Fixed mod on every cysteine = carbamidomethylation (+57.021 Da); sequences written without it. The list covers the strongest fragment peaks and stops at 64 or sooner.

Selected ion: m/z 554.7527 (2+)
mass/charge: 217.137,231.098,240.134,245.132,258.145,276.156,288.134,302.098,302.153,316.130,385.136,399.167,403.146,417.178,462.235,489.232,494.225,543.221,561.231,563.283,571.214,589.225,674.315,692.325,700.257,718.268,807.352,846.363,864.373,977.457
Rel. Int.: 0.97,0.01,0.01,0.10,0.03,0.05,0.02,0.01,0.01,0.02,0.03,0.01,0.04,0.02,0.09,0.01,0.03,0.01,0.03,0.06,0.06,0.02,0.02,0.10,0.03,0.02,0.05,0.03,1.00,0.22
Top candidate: MIGDETWEK (99%)
Molecular formula: C48H73N11O17S; Mass error: +0.2 ppm; Intensity explained: 92%; Taxon: Chaetomium thermophilum; Neutral mass: 1107.491 Da; Residues the ladder does not order: E8-K9
Peak assignments:
  864.37 y7
  217.14 a2
  977.46 y8
  692.33 y5
  245.13 b2
  462.24 y3
  563.28 y4
  276.16 y2
  807.35 y6
  403.15 int(GDET)
  846.36 y7-H2O
  258.15 y2-H2O
  316.13 int(WE)
  674.32 y5-H2O
  288.13 int(TW)
  417.18 b4
  489.23 y8++
  302.10 int(GDE)
  302.15 b3
  231.10 int(ET)
  399.17 b4-H2O

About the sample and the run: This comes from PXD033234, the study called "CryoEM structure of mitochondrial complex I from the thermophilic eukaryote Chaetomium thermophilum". Organism(s): Thermochaetoides thermophila. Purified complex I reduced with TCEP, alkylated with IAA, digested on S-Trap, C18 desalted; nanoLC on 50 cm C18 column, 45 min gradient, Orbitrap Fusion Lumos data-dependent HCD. Recorded for this sample: material: purified mitochondrial complex I. Cleavage enzyme: trypsin. Spectra from Orbitrap Fusion Lumos, fragmentation method HCD.